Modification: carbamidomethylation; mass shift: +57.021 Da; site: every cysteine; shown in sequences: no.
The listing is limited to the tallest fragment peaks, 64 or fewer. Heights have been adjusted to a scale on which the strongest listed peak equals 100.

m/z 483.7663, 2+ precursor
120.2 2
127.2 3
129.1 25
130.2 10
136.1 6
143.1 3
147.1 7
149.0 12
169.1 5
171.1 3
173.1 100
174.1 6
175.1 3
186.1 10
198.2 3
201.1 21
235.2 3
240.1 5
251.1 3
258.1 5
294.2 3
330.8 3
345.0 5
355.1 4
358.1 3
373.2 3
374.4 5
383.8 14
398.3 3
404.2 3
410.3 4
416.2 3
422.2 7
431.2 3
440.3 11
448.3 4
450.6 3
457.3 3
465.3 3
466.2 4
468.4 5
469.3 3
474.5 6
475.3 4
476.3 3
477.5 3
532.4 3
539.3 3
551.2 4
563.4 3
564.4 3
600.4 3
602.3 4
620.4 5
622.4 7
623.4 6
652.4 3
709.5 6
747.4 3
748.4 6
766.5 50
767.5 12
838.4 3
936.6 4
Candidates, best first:
1. SLGSAEKFK: confident, 99%
PTMs: none | Formula: C43H71N11O14 | Precursor error: -0.2 ppm | Matched intensity: 62% | Bonds covered: 8 of 8 | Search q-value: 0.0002 | Residues whose order the peaks leave open: none
Identified fragments:
120.2 2 F immonium
127.2 3 ?
129.1 25 y1-H2O
130.2 10 ?
136.1 6 ?
143.1 3 ?
147.1 7 y1
149.0 12 ?
169.1 5 ?
171.1 3 ?
173.1 100 a2
174.1 6 ?
175.1 3 ?
186.1 10 ?
198.2 3 ?
201.1 21 b2
235.2 3 ?
240.1 5 b3-H2O
251.1 3 ?
258.1 5 b3
294.2 3 y2
330.8 3 ?
345.0 5 b4
355.1 4 ?
358.1 3 ?
373.2 3 ?
374.4 5 ?
383.8 14 y7²⁺
398.3 3 b5-H2O
404.2 3 y3-H2O
410.3 4 ?
416.2 3 b5
422.2 7 y3
431.2 3 ?
440.3 11 y8²⁺
448.3 4 ?
450.6 3 ?
457.3 3 ?
465.3 3 ?
466.2 4 ?
468.4 5 ?
469.3 3 ?
474.5 6 ?
475.3 4 ?
476.3 3 ?
477.5 3 ?
532.4 3 ?
539.3 3 ?
551.2 4 ?
563.4 3 ?
564.4 3 ?
600.4 3 ?
602.3 4 ?
620.4 5 ?
622.4 7 y5
623.4 6 ?
652.4 3 ?
709.5 6 y6
747.4 3 ?
748.4 6 y7-H2O
766.5 50 y7
767.5 12 y7 13C
838.4 3 ?
936.6 4 ?

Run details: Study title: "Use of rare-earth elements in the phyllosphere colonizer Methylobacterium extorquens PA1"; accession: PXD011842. This one is from Methylorubrum extorquens PA1. Sample details: strain: PA1; material: bacterial cells. The peptides result from digestion with trypsin. Spectra were acquired by HCD fragmentation; the instrument was Orbitrap Fusion. The fragment scans are low resolution (about ±0.5 m/z).